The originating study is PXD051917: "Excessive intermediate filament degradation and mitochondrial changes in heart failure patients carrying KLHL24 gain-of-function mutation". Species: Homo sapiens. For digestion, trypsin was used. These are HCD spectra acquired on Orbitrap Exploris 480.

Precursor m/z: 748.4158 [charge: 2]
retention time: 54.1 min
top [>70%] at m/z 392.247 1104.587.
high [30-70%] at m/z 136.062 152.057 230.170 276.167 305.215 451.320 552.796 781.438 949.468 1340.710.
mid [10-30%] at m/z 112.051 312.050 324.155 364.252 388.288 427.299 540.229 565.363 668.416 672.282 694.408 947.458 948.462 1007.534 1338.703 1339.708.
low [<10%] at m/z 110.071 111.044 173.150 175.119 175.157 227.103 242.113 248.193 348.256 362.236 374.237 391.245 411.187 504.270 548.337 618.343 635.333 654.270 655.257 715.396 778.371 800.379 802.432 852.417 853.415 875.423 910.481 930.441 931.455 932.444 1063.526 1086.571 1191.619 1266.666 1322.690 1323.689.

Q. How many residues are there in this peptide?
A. Peptide length = 8 residues.

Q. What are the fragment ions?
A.
  451.320 y1
  565.363 y2
  694.408 y3
  781.438 y4
  910.481 y5
  1007.534 y6
  504.270 y6²⁺
  1104.587 y7
  552.796 y7²⁺
  392.247 b1
  715.396 b4
  802.432 b5
  548.337 y2-NH3
  1086.571 y7-H2O
  364.252 a1
  324.155 PPE internal
  411.187 PPES internal
  540.229 PPESE internal
  654.270 PPESEN internal
  305.215 cleaved tag

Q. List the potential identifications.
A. [TMTpro]-SPPESENK[TMTpro]
Confidence: very high, 99%
Close rivals: none in contention

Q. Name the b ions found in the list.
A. b1, b4 and b5.